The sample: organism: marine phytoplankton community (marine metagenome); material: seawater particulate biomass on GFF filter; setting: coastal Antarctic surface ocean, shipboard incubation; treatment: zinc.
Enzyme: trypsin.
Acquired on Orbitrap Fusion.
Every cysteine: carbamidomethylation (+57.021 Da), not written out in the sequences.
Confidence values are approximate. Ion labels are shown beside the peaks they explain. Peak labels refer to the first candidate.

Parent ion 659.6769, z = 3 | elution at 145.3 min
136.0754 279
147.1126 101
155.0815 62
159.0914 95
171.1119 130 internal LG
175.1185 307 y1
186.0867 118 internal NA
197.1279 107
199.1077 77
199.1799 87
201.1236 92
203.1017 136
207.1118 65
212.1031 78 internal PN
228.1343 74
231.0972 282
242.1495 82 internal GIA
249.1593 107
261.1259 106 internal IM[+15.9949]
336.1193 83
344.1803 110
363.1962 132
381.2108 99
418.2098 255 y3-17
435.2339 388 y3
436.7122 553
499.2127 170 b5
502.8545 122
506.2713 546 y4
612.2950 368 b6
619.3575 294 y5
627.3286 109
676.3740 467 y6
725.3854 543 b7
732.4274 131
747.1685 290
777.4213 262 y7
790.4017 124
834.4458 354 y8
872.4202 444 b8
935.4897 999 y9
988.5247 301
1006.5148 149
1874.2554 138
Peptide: DPNATIIM[+15.9949]LGTGTGIAP[+15.9949]FR
How sure: moderate